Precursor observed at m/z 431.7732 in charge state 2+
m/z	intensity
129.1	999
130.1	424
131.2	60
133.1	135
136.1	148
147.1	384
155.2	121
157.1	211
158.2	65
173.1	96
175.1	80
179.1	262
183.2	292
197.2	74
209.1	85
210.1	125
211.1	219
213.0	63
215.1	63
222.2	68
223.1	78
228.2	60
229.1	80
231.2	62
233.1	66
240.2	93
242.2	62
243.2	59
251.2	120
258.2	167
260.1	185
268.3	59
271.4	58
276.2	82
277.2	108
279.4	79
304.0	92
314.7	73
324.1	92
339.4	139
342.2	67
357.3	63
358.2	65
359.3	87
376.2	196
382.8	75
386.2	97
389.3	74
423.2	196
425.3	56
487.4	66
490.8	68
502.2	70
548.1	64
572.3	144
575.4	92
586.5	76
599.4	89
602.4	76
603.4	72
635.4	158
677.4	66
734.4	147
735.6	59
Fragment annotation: 147.1 y1 +K, 260.1 y2 +L, 359.3 y3 +V, 635.4 y5 +EF, 734.4 y6 +V, 228.2 b2 +KV, 357.3 b3 +E, 129.1 y1-H2O, 242.2 y2-H2O, 342.2 y3-NH3, 210.1 b2-H2O, 211.1 b2-NH3, 487.4 b4-NH3, 586.5 b5-NH3, 735.6 y6 isotope
Peptide: KVEFVLK
Confidence in the match: fairly high
Modifications: none
Monoisotopic mass: 861.5324 Da
Bond coverage: 6 of 6
Protein's organism: Homo sapiens
Observed mass: 861.532 Da
Stretches of unproven order: none

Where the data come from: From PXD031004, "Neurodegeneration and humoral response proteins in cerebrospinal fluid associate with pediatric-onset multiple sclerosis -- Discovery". The material is from Homo sapiens. Sample conditions: material: cerebrospinal fluid; time: first demyelinating attack. Proteolysis: trypsin. Instrument for these spectra: Orbitrap Fusion. Expect fragment mass errors of up to 0.5 m/z.